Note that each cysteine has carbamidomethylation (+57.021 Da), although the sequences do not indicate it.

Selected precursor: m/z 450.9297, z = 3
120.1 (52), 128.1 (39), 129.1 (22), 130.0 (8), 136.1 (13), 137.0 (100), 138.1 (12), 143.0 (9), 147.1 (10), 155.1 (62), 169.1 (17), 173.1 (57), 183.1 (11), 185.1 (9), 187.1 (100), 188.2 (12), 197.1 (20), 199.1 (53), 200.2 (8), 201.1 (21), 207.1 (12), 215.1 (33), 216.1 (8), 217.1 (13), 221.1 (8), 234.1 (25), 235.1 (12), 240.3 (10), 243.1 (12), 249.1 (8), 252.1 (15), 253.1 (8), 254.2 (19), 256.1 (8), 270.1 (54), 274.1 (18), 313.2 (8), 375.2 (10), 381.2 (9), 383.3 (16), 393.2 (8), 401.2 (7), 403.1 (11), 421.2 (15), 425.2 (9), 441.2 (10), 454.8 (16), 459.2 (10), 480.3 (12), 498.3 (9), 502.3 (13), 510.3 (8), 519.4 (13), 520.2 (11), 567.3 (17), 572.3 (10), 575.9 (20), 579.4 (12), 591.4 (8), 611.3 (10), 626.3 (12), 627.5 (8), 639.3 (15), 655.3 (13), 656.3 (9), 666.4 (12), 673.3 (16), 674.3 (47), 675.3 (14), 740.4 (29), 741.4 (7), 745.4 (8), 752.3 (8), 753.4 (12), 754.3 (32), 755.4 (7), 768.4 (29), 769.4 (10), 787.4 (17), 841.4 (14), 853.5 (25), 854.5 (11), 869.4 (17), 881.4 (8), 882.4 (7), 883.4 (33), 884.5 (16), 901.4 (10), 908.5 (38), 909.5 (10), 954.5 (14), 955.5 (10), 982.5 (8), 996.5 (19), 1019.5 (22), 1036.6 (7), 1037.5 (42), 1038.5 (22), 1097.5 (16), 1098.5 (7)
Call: VTLEYR(+10)PVIDK(+8)
ID confidence: 99%
Modifications: a heavy SILAC label on R6 and a heavy SILAC label on K11; Formula: C49[13C]12H101N9[15N]6O18; Precursor mass error: -0.1 ppm; Protein match: Succinate dehydrogenase [ubiquinone] flavoprotein subunit, mitochondrial (SDHA, P31040)
Interpreted peaks:
- 136.1: imm. Y
- 137.0: y1-H2O
- 155.1: y1
- 173.1: a2
- 183.1: b2-H2O
- 201.1: b2
- 249.1: y6(3+)
- 252.1: y2-H2O
- 270.1: y2
- 383.3: y3
- 425.2: b4-H2O
- 454.8: y7(2+)
- 510.3: y8-H2O(2+)
- 519.4: y8(2+)
- 575.9: y9(2+)
- 579.4: y5
- 626.3: y10(2+)
- 745.4: y6
- 754.3: b6-H2O
- 755.4: b6-H2O isotope
- 869.4: b7
- 908.5: y7
- 909.5: y7 isotope
- 1037.5: y8
- 1038.5: y8 isotope

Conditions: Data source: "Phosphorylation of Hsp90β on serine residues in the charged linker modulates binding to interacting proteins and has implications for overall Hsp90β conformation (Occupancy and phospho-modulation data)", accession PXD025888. Material from Homo sapiens was analysed. Acquisition was done on Orbitrap Fusion. MS2 resolution: low (0.5 m/z tolerance).